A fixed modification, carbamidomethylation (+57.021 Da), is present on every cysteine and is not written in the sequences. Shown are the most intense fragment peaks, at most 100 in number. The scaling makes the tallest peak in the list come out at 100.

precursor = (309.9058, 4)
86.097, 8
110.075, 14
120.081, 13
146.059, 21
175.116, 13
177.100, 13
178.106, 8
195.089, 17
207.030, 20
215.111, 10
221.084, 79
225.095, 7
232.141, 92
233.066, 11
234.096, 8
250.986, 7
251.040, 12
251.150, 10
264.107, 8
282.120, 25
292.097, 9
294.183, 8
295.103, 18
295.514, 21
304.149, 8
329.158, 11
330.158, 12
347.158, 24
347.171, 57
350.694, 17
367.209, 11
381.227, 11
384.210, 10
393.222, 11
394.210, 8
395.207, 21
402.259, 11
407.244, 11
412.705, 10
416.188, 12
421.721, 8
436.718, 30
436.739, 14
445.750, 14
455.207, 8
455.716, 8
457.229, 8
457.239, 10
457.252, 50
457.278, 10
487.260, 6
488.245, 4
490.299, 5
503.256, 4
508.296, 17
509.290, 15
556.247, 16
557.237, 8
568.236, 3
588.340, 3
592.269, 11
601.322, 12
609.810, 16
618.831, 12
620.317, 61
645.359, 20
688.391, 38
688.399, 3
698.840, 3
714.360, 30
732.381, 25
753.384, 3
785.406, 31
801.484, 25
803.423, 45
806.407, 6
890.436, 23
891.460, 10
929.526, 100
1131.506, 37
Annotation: [(175.116, "y1"), (232.141, "y2"), (347.171, "y3"), (592.269, "y6"), (421.721, "y8(2+)"), (195.089, "b2"), (282.120, "b3"), (395.207, "b4"), (508.296, "b5"), (645.359, "b6"), (732.381, "b7"), (803.423, "b8"), (890.436, "b9"), (503.256, "b10(2+)"), (215.111, "y2-17"), (329.158, "y3-18"), (416.188, "y4-18"), (412.705, "y8-18(2+)"), (264.107, "b3-18"), (490.299, "b5-18"), (714.360, "b7-18"), (785.406, "b8-18"), (393.222, "b8-18(2+)"), (436.718, "b9-18(2+)"), (110.075, "a1"), (367.209, "a4"), (86.097, "immonium L/I")]
Assignment: HGSLIHSASDGR
Chance of being right: 99%
Modified residues: none
Chemical formula: C50H81N19O18
Calculated mass: 1235.6007 Da
Error: -5.3 ppm
Neutral mass: 1235.594 Da
Stretches of unproven order: H1-G2

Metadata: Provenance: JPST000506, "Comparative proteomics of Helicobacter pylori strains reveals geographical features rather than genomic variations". The sample: organism: Helicobacter pylori. The peptides come from proteins digested with trypsin.